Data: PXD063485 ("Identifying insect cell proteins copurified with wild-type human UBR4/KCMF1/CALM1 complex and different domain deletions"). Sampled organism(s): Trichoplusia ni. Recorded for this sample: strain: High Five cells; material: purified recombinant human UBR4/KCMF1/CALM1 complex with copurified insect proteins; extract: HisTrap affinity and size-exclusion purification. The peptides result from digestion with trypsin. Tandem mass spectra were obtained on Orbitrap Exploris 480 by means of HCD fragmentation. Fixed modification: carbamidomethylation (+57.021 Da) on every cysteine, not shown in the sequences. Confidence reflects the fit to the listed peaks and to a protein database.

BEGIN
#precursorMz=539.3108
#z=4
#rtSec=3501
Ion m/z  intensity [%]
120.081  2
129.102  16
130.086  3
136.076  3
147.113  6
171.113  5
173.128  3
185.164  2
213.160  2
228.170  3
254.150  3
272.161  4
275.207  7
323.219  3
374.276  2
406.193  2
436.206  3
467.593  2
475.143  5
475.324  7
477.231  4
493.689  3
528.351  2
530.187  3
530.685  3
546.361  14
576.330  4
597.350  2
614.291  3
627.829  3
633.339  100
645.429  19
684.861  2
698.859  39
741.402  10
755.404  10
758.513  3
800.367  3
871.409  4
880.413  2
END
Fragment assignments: y1 = 147.113 | y2 = 275.207 | y3 = 374.276 | y4 = 475.324 | y5 = 546.361 | y6 = 645.429 | y6^2 = 323.219 | y7 = 758.513 | b13^2 = 633.339 | b14^2 = 698.859 | b15^2 = 755.404 | y1-18 = 129.102 | y1-17 = 130.086 | y5-18 = 528.351 | int. VA = 171.113 | int. IV-28 = 185.164 | int. IV = 213.160 | int. VK = 228.170 | int. VAT-18 = 254.150 | int. VAT = 272.161
Top hit: GRLNRLPAAGSGDMIVATVKK
ID confidence: highly likely, 90%
Runners-up: none close
Calculated mass: 2153.2103 Da; Share of listed intensity explained: 79%; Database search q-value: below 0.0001; Protein: Large ribosomal subunit protein uL14 (LOC113504069, A0A7E5WNQ1); Location: 47-67; Taxon: Trichoplusia ni; Order not shown by the fragments: G1-D13